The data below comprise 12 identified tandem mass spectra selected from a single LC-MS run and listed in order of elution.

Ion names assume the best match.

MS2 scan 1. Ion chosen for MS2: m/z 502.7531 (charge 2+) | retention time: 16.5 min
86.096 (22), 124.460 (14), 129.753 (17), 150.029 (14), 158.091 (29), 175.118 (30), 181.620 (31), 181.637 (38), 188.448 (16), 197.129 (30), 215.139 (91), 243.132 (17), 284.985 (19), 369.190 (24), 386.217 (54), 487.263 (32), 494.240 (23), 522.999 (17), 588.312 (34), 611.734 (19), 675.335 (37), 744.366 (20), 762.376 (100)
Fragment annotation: y1 +R at 175.12, y3 +PN at 386.22, y4 +T at 487.26, y5 +T at 588.31, y6 +S at 675.34, y7 +S at 762.38, b2 +EL at 243.13, y1-NH3 at 158.09, y3-NH3 at 369.19, y7-H2O at 744.37, a2 at 215.14, prec-NH3^2 at 494.24, immonium L/I at 86.10
Hits:
  ELSSTTPNR [99%]
Elemental formula: C40H69N13O17
Theoretical neutral mass: 1003.4934 Da
Precursor error: -1.8 ppm
Share of listed intensity explained: 70%
Stretches of unproven order: E1-L2, P7-N8

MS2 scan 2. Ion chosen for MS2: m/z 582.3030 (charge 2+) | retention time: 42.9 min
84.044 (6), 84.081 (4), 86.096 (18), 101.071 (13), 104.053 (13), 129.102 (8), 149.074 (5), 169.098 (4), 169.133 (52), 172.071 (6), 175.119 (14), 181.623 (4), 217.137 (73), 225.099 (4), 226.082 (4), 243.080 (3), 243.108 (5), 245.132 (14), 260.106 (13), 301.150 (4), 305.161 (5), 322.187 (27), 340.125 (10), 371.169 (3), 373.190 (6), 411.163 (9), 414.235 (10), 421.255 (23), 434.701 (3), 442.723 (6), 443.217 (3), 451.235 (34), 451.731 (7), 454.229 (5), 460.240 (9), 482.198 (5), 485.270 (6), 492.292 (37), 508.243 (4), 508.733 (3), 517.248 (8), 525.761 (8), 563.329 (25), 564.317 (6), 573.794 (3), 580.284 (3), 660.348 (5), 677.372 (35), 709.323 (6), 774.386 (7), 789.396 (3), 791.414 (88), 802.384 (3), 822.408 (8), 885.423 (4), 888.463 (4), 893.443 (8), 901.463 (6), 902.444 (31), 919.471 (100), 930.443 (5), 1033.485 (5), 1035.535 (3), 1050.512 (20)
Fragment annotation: y1 +R at 175.12, y2 +F at 322.19, y3 +V at 421.26, y4 +A at 492.29, y5 +A at 563.33, y6 +N at 677.37, y7 +N at 791.41, y8 +Q at 919.47, y8^2 at 460.24, y9 +M at 1050.51, y9^2 at 525.76, b2 +IM at 245.13, b3 +Q at 373.19, y2-NH3 at 305.16, y6-NH3 at 660.35, y7-NH3 at 774.39, y8-NH3 at 902.44, y8-NH3^2 at 451.73, y9-NH3 at 1033.49, y9-NH3^2 at 517.25, a2 at 217.14, prec-NH3^2 at 573.79, int QN at 243.11, int MQ at 260.11, int NNAA at 371.17, immonium Q-NH3 at 84.04, immonium L/I at 86.10, immonium Q at 101.07, immonium M at 104.05
Hits:
  IMQNNAAVFR [99%]
Elemental formula: C50H82N16O14S
Theoretical neutral mass: 1162.5917 Da
Precursor error: -0.2 ppm
Share of listed intensity explained: 71%
Stretches of unproven order: none

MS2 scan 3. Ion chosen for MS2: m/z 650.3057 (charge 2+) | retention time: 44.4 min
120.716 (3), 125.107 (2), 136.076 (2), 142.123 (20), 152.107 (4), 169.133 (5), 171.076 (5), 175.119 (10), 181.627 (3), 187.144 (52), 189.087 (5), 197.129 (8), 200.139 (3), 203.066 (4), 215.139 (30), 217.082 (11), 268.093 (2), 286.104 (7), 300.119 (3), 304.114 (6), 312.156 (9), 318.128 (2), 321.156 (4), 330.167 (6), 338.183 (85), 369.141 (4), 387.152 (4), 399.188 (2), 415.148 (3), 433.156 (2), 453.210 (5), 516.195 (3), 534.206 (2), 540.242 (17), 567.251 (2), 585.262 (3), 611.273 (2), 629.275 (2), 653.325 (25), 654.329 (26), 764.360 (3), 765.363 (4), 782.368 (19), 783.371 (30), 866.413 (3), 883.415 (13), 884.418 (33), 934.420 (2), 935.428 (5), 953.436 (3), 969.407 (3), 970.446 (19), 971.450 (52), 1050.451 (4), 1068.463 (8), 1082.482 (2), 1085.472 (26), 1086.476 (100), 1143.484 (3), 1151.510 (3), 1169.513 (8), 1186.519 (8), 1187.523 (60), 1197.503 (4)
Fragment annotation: y1 +R at 175.12, y2 +Y at 338.18, y3 +D at 453.21, y4 +S at 540.24, y5 +L at 653.33, y6 +E at 782.37, y7 +T at 883.42, y8 +S at 970.45, y9 +D at 1085.47, y10 +T at 1186.52, b2 +IT at 215.14, b3 +D at 330.17, y2-NH3 at 321.16, y6-H2O at 764.36, b2-H2O at 197.13, b3-H2O at 312.16, b4-H2O at 399.19, b6-H2O at 629.28, a2 at 187.14, int ST-H2O at 171.08, int ST at 189.09, int DS at 203.07, int TD at 217.08, int TDS-H2O at 286.10, int STE-H2O at 300.12, int TDS at 304.11, int STE at 318.13, int DSTE at 433.16, immonium Y at 136.08
Hits:
  ITDSTELSDYR [99%]
Elemental formula: C54H86N14O23
Theoretical neutral mass: 1298.5990 Da
Precursor error: -1.7 ppm
Share of listed intensity explained: 48%
Stretches of unproven order: none

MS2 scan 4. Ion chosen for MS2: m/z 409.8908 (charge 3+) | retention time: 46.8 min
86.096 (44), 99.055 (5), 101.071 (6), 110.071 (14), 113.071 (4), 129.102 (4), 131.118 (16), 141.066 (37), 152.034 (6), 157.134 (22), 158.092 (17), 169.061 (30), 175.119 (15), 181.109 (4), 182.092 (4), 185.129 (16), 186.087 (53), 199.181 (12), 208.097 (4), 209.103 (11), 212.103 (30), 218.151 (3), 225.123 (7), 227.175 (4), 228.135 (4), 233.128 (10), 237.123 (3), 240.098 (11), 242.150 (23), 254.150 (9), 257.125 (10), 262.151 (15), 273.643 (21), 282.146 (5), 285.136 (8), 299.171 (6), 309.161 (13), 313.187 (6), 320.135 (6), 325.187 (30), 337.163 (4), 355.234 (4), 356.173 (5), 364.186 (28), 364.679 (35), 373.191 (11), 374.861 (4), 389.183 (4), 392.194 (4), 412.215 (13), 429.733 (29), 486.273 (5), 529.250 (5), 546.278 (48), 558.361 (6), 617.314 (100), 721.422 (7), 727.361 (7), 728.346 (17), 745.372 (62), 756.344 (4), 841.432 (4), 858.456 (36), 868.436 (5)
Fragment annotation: y1 +R at 175.12, y2 +S at 262.15, y4 +HF at 546.28, y4^2 at 273.64, y5 +A at 617.31, y5^2 at 309.16, y6 +Q at 745.37, y6^2 at 373.19, y7 +L at 858.46, y7^2 at 429.73, y8^2 +L at 486.27, b2 +AN at 186.09, b3 +A at 257.13, y3-NH3 at 392.19, y4-NH3 at 529.25, y6-H2O at 727.36, y6-NH3 at 728.35, y6-H2O^2 at 364.19, y6-NH3^2 at 364.68, y7-NH3 at 841.43, b2-NH3 at 169.06, b3-NH3 at 240.10, a2 at 158.09, int AL-CO at 157.13, int AH-CO at 181.11, int AL at 185.13, int LL-CO at 199.18, int AH at 209.10, int LL at 227.18, int LQ at 242.15, int HF at 285.14, int NAL at 299.17, int LQA at 313.19, int QAH at 337.16, int LLQ at 355.23, int AHF at 356.17, immonium L/I at 86.10, immonium Q at 101.07, immonium H at 110.07
Hits:
  ANALLQAHFSR [99%]
Elemental formula: C54H86N18O15
Theoretical neutral mass: 1226.6520 Da
Precursor error: -1.2 ppm
Share of listed intensity explained: 77%
Stretches of unproven order: A1-N2, H8-F9

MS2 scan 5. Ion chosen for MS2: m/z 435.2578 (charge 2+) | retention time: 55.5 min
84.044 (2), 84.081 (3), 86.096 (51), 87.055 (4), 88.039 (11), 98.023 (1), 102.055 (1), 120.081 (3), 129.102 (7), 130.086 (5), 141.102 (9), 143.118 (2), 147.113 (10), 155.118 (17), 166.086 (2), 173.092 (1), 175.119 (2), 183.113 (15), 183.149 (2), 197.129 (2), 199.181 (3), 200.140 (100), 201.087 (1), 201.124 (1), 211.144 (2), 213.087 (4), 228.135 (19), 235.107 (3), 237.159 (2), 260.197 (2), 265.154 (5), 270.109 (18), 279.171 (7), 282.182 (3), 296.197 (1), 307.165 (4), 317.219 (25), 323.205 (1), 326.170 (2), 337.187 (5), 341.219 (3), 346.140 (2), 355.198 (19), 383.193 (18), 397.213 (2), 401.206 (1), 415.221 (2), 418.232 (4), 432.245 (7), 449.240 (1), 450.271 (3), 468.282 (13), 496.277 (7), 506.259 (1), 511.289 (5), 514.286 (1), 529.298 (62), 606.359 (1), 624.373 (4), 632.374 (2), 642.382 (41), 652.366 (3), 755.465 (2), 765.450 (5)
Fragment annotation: y1 +K at 147.11, y2 +I at 260.20, y3 +G at 317.22, y4 +D at 432.25, y5 +P at 529.30, y5^2 at 265.15, y6 +L at 642.38, y7 +I at 755.47, b2 +NI at 228.14, b3 +L at 341.22, y1-H2O at 129.10, y1-NH3 at 130.09, y4-NH3 at 415.22, y5-H2O at 511.29, y6-H2O at 624.37, b3-H2O at 323.21, a1 at 87.06, a2 at 200.14, int LP-CO at 183.15, int LP at 211.14, int PD at 213.09, int PDG at 270.11, int LPD at 326.17, int LPDG at 383.19, immonium K-NH3 at 84.08, immonium L/I at 86.10, immonium D at 88.04
Hits:
  NILPDGIK [99%]
Elemental formula: C39H68N10O12
Theoretical neutral mass: 868.5018 Da
Precursor error: -0.9 ppm
Share of listed intensity explained: 73%
Stretches of unproven order: none

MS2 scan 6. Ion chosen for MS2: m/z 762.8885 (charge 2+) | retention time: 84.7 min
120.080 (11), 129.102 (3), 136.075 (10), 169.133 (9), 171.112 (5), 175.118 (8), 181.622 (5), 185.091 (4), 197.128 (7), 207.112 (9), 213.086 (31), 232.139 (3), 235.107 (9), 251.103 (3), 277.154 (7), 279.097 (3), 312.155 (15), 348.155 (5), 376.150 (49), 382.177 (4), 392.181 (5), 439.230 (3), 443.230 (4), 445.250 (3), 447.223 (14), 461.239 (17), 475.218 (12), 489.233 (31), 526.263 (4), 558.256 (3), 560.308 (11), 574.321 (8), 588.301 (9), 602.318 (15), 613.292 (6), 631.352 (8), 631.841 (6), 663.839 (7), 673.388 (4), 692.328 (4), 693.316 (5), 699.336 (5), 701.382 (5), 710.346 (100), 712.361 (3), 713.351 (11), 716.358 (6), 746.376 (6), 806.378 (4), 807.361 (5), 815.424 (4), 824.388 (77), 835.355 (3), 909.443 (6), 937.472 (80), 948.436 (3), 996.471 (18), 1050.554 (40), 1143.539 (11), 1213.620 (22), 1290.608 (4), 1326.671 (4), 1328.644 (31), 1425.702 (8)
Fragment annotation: y1 +R at 175.12, y3 +YT at 439.23, y4 +S at 526.26, y5 +S at 613.29, y6 +P at 710.35, y7 +N at 824.39, y8 +L at 937.47, y9 +L at 1050.55, y10 +Y at 1213.62, y11 +D at 1328.64, y12 +P at 1425.70, y12^2 at 713.35, b2 +VP at 197.13, b3 +D at 312.16, b4 +Y at 475.22, b5 +L at 588.30, b6 +L at 701.38, b7 +N at 815.42, y6-H2O at 692.33, y6-NH3 at 693.32, y7-H2O at 806.38, y7-NH3 at 807.36, a2 at 169.13, a4 at 447.22, a5 at 560.31, a6 at 673.39, int PS at 185.09, int PD at 213.09, int SY at 251.10, int YL at 277.15, int DY at 279.10, int PDY at 376.15, int DYL at 392.18, int PDYL at 489.23, int PDYLL at 602.32, int PDYLLN at 716.36, immonium Y at 136.08
Hits:
  VPDYLLNPSSYTR [99%]
Elemental formula: C69H105N17O22
Theoretical neutral mass: 1523.7620 Da
Precursor error: +0.3 ppm
Share of listed intensity explained: 79%
Stretches of unproven order: Y11-T12

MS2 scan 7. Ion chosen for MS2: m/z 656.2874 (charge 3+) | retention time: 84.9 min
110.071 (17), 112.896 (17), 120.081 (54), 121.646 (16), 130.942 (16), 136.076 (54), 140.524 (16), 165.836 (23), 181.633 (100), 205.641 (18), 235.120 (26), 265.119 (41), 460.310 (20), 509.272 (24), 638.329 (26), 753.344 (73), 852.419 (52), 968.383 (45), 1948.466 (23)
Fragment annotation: y4 at 509.27, y6 +DE at 753.34, y7 +V at 852.42, b7 at 968.38, a2 at 265.12, int PH at 235.12, immonium H at 110.07, immonium F at 120.08, immonium Y at 136.08
Hits:
  YEPHYDYFVDEFNTK [90%]
Elemental formula: C93H119N19O29
Theoretical neutral mass: 1965.8421 Da
Precursor error: -0.9 ppm
Share of listed intensity explained: 58%
Stretches of unproven order: Y1-Y7, D10-E11, F12-K15

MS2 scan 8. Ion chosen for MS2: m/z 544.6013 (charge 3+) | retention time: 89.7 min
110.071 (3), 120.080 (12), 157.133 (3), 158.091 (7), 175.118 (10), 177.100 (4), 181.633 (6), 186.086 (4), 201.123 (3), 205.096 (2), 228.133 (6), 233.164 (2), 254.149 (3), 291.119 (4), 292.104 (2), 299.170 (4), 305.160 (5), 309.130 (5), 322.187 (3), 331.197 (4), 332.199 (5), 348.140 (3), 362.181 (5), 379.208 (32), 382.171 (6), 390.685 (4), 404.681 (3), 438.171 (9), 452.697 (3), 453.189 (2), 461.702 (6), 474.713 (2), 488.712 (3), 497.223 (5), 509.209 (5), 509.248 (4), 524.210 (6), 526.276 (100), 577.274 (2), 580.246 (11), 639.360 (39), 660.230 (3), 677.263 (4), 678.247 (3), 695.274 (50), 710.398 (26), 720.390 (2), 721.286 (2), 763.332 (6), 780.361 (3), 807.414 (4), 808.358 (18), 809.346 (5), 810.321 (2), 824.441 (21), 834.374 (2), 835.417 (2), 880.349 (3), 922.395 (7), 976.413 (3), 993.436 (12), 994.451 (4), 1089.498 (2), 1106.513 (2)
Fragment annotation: y1 +R at 175.12, y2 +F at 322.19, y3 +G at 379.21, y4 +F at 526.28, y5 +L at 639.36, y6 +A at 710.40, y7 +N at 824.44, b3 +GNH at 309.13, b4 +E at 438.17, b5 +A at 509.21, b6 +A at 580.25, b7 +D at 695.27, b7^2 at 348.14, b8 +I at 808.36, b8^2 at 404.68, b9 +N at 922.40, b9^2 at 461.70, b10 +A at 993.44, b10^2 at 497.22, b11 +L at 1106.51, y1-NH3 at 158.09, y2-NH3 at 305.16, y3-NH3 at 362.18, y4-NH3 at 509.25, y7-NH3 at 807.41, b3-H2O at 291.12, b3-NH3 at 292.10, b7-H2O at 677.26, b7-NH3 at 678.25, b9-H2O^2 at 452.70, b9-NH3^2 at 453.19, b10-NH3 at 976.41, b10-NH3^2 at 488.71, b11-NH3 at 1089.50, a8 at 780.36, int FG-CO at 177.10, int NA at 186.09, int FG at 205.10, int IN at 228.13, int INA at 299.17, int ALF at 332.20, immonium H at 110.07, immonium F at 120.08
Hits:
  GNHEAADINALFGFR [99%]
Elemental formula: C72H106N22O22
Theoretical neutral mass: 1630.7852 Da
Precursor error: -1.9 ppm
Share of listed intensity explained: 86%
Stretches of unproven order: G1-H3

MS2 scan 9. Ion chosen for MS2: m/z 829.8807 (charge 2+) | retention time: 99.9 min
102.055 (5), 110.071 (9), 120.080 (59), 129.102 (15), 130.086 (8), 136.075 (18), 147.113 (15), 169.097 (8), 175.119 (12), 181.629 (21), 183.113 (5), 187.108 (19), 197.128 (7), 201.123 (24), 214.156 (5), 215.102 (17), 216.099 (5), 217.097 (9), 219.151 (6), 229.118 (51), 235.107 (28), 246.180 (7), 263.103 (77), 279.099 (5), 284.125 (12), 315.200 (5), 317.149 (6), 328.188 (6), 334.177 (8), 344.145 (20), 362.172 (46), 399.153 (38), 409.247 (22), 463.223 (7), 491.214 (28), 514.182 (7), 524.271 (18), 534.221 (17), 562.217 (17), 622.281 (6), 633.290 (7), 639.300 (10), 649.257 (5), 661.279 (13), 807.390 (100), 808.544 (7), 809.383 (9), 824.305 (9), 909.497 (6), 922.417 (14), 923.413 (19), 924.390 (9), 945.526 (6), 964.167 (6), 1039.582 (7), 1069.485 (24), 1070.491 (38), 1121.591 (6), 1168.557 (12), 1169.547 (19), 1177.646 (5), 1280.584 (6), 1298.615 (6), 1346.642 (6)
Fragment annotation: y1 +K at 147.11, y2 +V at 246.18, y3 +Y at 409.25, y4 +D at 524.27, y5 +D at 639.30, y7 +PA at 807.39, y8 +D at 922.42, y9 +F at 1069.49, y10 +V at 1168.56, b2 +FD at 263.10, b3 +V at 362.17, b4 +E at 491.21, y1-H2O at 129.10, y1-NH3 at 130.09, a2 at 235.11, a3 at 334.18, a4 at 463.22, int PA at 169.10, int DV-CO at 187.11, int VE-CO at 201.12, int DV at 215.10, int VE at 229.12, int DY at 279.10, int DPA at 284.13, int VEV at 328.19, int DVE at 344.15, int DPAD at 399.15, int PADDY at 562.22, int PADDYV at 661.28, immonium E at 102.06, immonium F at 120.08, immonium Y at 136.08
Hits:
  FDVEVFDPADDYVK [99%]
Elemental formula: C77H107N15O26
Theoretical neutral mass: 1657.7512 Da
Precursor error: -2.6 ppm
Share of listed intensity explained: 72%
Stretches of unproven order: F1-D2, P8-A9

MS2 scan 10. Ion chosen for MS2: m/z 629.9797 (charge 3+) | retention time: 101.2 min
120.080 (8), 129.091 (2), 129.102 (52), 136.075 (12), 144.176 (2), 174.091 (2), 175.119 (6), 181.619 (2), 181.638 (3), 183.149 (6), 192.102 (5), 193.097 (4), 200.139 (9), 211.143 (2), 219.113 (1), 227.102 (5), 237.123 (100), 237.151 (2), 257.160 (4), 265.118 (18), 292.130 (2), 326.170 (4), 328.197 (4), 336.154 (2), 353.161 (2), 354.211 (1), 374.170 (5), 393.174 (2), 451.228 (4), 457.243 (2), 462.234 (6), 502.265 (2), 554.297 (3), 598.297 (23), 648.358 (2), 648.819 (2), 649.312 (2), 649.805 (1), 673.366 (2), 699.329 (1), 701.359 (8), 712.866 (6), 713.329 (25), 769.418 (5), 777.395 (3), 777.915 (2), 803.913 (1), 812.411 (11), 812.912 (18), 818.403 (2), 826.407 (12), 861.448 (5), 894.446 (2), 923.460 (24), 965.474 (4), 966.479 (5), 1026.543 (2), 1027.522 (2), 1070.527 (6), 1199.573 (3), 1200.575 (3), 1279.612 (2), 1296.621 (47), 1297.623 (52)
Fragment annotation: y1 +R at 175.12, y3 +FE at 451.23, y4 +F at 598.30, y5 +D at 713.33, y6 +L at 826.41, y7 +P at 923.46, y7^2 at 462.23, y8 +F at 1070.53, y9 +E at 1199.57, y10 +P at 1296.62, y10^2 at 648.82, y11^2 +K at 712.87, y14^2 +AGA at 812.41, b2 +TY at 265.12, b3 +A at 336.15, b4 +G at 393.17, b8 at 818.40, b9 +F at 965.47, a2 at 237.12, int PL-CO at 183.15, int AK at 200.14, int PL at 211.14, int PE at 227.10, int GAK at 257.16, int YAG at 292.13, int PLD at 326.17, int AGAK at 328.20, int GAKP at 354.21, int PEF at 374.17, int KPEF at 502.27, int PEFPLD at 699.33, immonium F at 120.08, immonium Y at 136.08, y14^2+i at 812.91, b9+i at 966.48, y9+i at 1200.58, y10+i at 1297.62
Hits:
  TYAGAKPEFPLDFFER [99%]
Elemental formula: C90H126N20O25
Theoretical neutral mass: 1886.9203 Da
Precursor error: -1.6 ppm
Share of listed intensity explained: 79%
Stretches of unproven order: T1-Y2, F14-E15

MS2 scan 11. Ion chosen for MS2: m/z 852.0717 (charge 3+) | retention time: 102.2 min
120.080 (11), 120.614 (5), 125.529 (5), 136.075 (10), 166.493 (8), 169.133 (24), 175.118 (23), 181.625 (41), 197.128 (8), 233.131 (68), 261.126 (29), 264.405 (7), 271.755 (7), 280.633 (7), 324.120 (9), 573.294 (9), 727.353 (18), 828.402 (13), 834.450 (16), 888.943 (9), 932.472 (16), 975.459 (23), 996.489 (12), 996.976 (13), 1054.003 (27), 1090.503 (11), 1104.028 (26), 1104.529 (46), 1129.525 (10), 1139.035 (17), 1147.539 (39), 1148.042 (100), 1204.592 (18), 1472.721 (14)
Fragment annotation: y1 +R at 175.12, y6 at 727.35, y7 +T at 828.40, y8 +F at 975.46, y9 +D at 1090.50, y13 at 1472.72, y17^2 at 996.49, y19^2 +TN at 1104.03, y20^2 +S at 1147.54, b2 +M[Oxidation]L at 261.13, y20-NH3^2 at 1139.04, b2-CH4SO at 197.13, a2 at 233.13, immonium F at 120.08, y19^2+i at 1104.53, y20^2+i at 1148.04
Hits:
  M[Oxidation]LSTNESFRPTALDFTGSNFFR [90%]
Elemental formula: C113H168N30O36S
Theoretical neutral mass: 2553.1958 Da
Precursor error: -1.0 ppm
Share of listed intensity explained: 65%
Stretches of unproven order: M1-L2, T4-N5, E6-R9, P10-L13, G17-F21

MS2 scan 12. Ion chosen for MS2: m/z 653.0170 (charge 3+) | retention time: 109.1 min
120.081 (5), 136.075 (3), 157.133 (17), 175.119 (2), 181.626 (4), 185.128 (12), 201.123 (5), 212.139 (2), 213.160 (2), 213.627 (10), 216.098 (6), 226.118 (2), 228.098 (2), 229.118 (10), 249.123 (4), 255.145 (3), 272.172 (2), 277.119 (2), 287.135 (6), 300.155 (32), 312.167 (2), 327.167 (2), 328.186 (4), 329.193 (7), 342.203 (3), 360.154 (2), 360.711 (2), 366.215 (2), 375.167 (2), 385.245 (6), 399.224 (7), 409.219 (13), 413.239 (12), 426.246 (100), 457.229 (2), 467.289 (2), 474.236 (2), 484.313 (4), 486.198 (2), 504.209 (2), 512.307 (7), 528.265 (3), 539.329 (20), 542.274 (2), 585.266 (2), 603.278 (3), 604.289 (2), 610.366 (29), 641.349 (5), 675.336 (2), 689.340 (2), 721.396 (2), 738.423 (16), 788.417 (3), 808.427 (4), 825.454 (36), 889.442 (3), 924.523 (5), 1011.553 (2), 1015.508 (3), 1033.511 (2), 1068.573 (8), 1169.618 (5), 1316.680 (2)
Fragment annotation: y1 +R at 175.12, y2 +P at 272.17, y3 +G at 329.19, y4 +P at 426.25, y4^2 at 213.63, y5 +I at 539.33, y6 +A at 610.37, y7 +Q at 738.42, y8 +S at 825.45, y9 +V at 924.52, y10 +S at 1011.55, y11 +G at 1068.57, y12 +T at 1169.62, y13 +F at 1316.68, b2 +AL at 185.13, b3 +D at 300.16, b4 +L at 413.24, b5 +V at 512.31, b6 +E at 641.35, b7 +F at 788.42, b10 +TGS at 1033.51, y2-NH3 at 255.15, y3-NH3 at 312.17, y4-NH3 at 409.22, y7-NH3 at 721.40, y8-NH3 at 808.43, b10-H2O at 1015.51, a2 at 157.13, a4 at 385.25, a5 at 484.31, int LD-CO at 201.12, int LV at 213.16, int SQ at 216.10, int LD at 229.12, int FT at 249.12, int EF at 277.12, int SQA at 287.14, int DLV at 328.19, int LDL at 342.20, int DLVE at 457.23, immonium F at 120.08
Hits:
  ALDLVEFTGSVSQAIPGPR [99%]
Elemental formula: C87H141N23O28
Theoretical neutral mass: 1956.0316 Da
Precursor error: -1.3 ppm
Share of listed intensity explained: 89%
Stretches of unproven order: A1-L2

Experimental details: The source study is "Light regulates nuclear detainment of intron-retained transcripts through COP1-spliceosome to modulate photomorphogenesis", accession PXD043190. Source organism: Arabidopsis thaliana. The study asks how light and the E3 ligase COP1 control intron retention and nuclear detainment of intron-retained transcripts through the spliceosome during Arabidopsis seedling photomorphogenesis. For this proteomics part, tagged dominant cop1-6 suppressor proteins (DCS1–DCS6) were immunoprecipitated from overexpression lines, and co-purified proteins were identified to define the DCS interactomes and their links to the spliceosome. Recorded for this sample: genotype: DCS3 overexpression (HA tag); treatment: immunoprecipitation bait DCS3 (HA tag). The digesting enzyme was trypsin. MS2 spectra: HCD, acquired on Orbitrap Fusion.